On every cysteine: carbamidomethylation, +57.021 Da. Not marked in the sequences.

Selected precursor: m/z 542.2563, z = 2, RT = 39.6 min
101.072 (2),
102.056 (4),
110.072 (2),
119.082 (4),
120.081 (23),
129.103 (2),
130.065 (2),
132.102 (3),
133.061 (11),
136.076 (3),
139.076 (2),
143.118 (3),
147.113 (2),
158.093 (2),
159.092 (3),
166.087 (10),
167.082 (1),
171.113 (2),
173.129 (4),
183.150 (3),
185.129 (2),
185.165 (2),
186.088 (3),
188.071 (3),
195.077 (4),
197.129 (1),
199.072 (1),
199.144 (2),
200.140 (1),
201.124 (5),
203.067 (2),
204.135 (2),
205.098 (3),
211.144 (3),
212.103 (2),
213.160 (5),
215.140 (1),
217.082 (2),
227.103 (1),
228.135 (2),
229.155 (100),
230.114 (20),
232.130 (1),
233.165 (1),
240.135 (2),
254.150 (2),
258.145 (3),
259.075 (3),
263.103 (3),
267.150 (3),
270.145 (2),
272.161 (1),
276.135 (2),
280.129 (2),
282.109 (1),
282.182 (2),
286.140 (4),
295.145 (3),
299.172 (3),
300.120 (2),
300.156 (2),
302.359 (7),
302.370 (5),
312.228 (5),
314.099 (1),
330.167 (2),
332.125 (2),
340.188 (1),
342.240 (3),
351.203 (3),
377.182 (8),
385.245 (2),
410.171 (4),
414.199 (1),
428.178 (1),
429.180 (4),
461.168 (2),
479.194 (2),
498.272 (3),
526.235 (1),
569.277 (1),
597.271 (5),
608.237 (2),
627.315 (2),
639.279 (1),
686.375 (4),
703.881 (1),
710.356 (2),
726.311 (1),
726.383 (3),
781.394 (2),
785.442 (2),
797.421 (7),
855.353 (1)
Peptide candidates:
  TQFFDSEPL (very high)
Modifications: none; Specificity: one end was not made by the enzyme; Stretches of unproven order: T1-Q2, F4-D5
Peak identities: 101.072 imm(Q), 102.056 imm(E), 120.081 imm(F), 132.102 y1, 199.072 internal SE-H2O, 203.067 internal DS, 211.144 y2-H2O, 212.103 b2-H2O, 217.082 internal SE, 227.103 internal EP, 229.155 y2, 230.114 b2, 263.103 internal FD, 267.150 internal FF-CO, 276.135 internal QF, 295.145 internal FF, 340.188 y3-H2O, 377.182 b3, 410.171 internal FFD, 639.279 b5, 726.311 b6, 855.353 b7

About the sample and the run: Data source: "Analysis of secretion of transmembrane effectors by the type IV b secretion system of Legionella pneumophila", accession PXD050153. The sample was taken from Legionella pneumophila. The digestion used trypsin. Fragment spectra were generated by HCD and measured on Q Exactive.